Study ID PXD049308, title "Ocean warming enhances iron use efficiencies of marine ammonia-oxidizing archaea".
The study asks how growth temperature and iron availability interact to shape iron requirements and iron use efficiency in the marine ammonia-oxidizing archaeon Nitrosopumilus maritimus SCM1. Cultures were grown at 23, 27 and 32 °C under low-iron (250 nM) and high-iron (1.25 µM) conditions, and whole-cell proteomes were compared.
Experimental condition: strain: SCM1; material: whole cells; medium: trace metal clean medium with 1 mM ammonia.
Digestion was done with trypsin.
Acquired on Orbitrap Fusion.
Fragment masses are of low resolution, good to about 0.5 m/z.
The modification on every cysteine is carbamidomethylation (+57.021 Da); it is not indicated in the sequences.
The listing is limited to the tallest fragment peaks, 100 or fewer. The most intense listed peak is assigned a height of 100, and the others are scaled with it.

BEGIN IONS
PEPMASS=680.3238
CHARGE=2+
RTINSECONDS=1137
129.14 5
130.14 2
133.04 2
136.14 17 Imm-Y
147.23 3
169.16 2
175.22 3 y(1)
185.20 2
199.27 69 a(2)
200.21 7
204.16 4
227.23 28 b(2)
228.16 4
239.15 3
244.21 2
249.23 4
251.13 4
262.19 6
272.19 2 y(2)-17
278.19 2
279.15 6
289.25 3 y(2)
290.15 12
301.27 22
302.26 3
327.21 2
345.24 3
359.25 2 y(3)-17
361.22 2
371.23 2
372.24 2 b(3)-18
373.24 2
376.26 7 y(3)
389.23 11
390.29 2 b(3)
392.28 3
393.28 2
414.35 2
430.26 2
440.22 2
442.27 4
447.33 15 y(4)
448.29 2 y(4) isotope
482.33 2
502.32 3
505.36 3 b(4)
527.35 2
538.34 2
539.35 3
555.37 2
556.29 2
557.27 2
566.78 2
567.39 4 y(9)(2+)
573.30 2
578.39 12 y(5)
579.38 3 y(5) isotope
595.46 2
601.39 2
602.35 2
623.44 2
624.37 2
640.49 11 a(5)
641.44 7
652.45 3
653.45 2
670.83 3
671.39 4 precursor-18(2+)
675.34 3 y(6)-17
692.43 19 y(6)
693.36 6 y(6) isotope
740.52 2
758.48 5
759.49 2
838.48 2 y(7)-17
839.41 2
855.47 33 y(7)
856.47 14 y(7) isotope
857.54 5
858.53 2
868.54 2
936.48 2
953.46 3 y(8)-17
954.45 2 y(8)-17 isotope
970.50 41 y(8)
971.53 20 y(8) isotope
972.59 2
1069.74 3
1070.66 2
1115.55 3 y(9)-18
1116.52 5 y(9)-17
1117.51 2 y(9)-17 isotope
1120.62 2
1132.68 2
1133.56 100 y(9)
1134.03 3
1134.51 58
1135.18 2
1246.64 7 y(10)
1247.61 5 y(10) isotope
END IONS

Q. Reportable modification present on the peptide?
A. Nope.

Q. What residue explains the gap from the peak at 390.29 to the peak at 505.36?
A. The interval measures 115.07 and matches aspartate (D), residue mass 115.03.

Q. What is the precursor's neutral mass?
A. Computed: 1358.633 Da. Method: (m/z − 1.00728) × 2.

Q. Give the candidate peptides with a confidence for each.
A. IIYDYNMASNR (99%)